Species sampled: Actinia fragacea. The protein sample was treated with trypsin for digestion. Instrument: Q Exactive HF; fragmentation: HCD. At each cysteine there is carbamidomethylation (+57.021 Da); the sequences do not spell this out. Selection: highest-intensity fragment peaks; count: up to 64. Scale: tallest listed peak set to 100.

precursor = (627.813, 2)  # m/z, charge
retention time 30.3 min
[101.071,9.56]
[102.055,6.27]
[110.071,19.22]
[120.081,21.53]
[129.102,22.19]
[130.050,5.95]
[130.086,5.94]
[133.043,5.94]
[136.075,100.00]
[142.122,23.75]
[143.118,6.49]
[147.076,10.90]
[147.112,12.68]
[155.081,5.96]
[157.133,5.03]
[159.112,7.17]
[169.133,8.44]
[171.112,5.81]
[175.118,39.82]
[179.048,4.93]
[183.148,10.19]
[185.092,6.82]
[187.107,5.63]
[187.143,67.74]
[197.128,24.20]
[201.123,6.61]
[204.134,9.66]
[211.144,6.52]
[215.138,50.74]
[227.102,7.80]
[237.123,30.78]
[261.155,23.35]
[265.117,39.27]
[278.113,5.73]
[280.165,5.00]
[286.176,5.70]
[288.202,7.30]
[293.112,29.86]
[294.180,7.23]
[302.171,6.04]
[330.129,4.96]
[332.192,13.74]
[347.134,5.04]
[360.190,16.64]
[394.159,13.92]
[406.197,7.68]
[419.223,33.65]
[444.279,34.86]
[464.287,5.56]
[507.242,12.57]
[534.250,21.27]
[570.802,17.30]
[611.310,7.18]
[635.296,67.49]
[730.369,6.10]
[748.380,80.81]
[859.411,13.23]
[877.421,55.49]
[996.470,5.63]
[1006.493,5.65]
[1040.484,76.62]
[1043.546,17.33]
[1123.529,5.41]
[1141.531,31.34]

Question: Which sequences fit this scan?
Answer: ITYELTDSAGGK
Conf.: almost certain
Also possible: none

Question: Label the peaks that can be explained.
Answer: [(102.055, "imm E"), (129.102, "y1-H2O"), (130.086, "y1-NH3"), (136.075, "imm Y"), (147.112, "y1"), (187.107, "y2-NH3"), (187.143, "a2"), (197.128, "b2-H2O"), (204.134, "y2"), (215.138, "b2"), (237.123, "int TY-CO"), (261.155, "y3"), (265.117, "int TY"), (293.112, "int YE"), (332.192, "y4"), (360.190, "b3-H2O"), (394.159, "int TYE"), (406.197, "int YEL"), (419.223, "y5"), (507.242, "b4"), (534.250, "y6"), (635.296, "y7"), (730.369, "y8-H2O"), (748.380, "y8"), (859.411, "y9-H2O"), (877.421, "y9"), (1040.484, "y10"), (1123.529, "y11-H2O"), (1141.531, "y11")]

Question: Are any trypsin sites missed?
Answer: No, none.

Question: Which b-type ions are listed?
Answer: b2 and b4.

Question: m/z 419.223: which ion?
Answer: Ion y5 is the peak at m/z 419.223: the last 5 residues (SAGGK), charge 1+.